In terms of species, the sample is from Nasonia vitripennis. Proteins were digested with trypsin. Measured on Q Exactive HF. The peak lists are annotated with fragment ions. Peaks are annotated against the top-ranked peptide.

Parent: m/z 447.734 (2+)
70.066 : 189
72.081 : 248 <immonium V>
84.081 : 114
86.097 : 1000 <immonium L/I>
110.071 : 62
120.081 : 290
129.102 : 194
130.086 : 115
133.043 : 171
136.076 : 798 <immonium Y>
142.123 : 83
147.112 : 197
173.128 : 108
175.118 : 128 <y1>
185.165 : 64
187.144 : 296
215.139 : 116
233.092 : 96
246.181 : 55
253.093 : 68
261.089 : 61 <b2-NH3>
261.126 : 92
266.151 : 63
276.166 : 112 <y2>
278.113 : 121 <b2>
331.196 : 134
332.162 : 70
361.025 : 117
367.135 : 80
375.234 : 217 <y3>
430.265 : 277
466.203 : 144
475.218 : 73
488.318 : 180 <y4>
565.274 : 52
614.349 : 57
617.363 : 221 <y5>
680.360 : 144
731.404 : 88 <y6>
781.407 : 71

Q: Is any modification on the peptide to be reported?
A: None to report.

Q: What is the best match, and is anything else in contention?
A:
  YNELVTR (fairly high)
Probably mixed in: DHNVVC[Carbamidomethyl]PSVPSK (3+), giving y1 147.112, b2 253.093, y3 331.196, b3 367.135, y4 430.265, b4 466.203, b5 565.274, y6 614.349